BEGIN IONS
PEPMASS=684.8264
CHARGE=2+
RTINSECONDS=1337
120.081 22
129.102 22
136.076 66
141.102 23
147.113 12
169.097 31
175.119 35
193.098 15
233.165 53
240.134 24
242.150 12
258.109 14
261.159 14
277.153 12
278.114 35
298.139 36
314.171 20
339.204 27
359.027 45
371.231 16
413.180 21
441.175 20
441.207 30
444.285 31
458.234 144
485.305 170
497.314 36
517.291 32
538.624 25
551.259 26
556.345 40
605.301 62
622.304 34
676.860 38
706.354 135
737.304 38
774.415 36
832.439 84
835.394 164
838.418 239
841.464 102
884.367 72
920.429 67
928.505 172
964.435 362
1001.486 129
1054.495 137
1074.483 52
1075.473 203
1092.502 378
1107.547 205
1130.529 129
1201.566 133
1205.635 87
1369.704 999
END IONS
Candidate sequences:
- YLQEETFPGER	99%
PTMs: none; Elemental formula: C61H89N15O21; Precursor mass error: +1.8 ppm; Matched intensity: 32%; Backbone bonds with an ion: 7 of 10; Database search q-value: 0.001; Protein match: Fatty acid photodecarboxylase, chloroplastic (FAP, A8JHB7); Organism: Chlamydomonas reinhardtii; Order taken from the database: Y1-L2, P8-E10
Labelled peaks:
F immonium: 120.081
Y immonium: 136.076
y1: 175.119
b2: 277.153
y4-17: 441.207
y4: 458.234
y5: 605.301
y6: 706.354
y7: 835.394
y8: 964.435
y9-18: 1074.483
y9-17: 1075.473
y9: 1092.502

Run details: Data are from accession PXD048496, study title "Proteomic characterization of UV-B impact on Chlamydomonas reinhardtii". Organism of origin: Chlamydomonas reinhardtii. Experimental condition: material: cells, membrane-enriched pellet; treatment: control (UV-B blocked); time: 16 h; medium: High Salt Medium. Digestion protease: trypsin. Source instrument: Q Exactive HF.